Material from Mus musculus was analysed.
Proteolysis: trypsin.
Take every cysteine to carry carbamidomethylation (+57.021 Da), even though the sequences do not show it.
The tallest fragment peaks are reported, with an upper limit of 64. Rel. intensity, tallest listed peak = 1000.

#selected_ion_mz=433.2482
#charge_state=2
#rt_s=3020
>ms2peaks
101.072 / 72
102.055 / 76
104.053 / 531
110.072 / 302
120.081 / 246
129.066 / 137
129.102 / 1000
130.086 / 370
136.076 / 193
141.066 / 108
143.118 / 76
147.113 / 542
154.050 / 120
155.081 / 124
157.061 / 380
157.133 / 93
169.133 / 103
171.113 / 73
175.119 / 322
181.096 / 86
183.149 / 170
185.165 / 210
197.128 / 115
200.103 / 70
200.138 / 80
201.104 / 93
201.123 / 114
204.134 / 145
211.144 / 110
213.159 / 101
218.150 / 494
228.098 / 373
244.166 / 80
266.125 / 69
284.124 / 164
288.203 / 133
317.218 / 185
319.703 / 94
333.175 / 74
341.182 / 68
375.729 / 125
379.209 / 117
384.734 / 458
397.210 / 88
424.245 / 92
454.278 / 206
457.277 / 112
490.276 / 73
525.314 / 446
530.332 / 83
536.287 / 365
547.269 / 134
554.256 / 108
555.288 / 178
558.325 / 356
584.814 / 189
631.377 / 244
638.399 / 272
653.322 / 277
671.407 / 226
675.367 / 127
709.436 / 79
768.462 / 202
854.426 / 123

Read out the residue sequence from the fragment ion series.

With a charge of 2+, the precursor at m/z 433.2482 amounts to 864.482 Da as a neutral molecule.

y ions in order from the C-terminus, measured from water plus a proton (19.018):
y1 147.113: +128.095 = K
y3 317.218: +170.105 = possibly A + V, or G + L/I (order not shown)
y4 454.278: +137.060 = H
y5 525.314: +71.036 = A
y6 638.399: +113.085 = L/I
y7 709.436: +71.037 = A
What remains between the final y ion and the whole peptide (MH+)? 156.05 = Q with the terminal +27.99

b series from the N-terminal end, starting value H+ (1.007):
b1 157.061: +156.054 = Q with the terminal +27.99
b2 228.098: +71.037 = A
b3 341.182: +113.084 = L/I

Combined: [Formyl]-QALAH{170.105}K. These steps give only the mass of each gap. Read L as L or I.

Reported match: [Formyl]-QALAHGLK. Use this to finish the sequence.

The gap of 170.105 is GL, calculated 170.106.
Peptide mass: 864.482 Da (calculated).

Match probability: 90%
Fragment matches: y1-H2O (129.10) | y1 (147.11) | y5 (525.31) | b1 (157.06) | b2 (228.10) | y1-NH3 (130.09) | imm. H (110.07) | y6 (638.40) | y4 (454.28) | y3 (317.22) | a1 (129.07) | int. LAHG (379.21) | y6++ (319.70) | precursor-H2O++ (424.25) | y7 (709.44) | imm. Q (101.07) | a2 (200.10) | int. AHG (266.13) | b3 (341.18)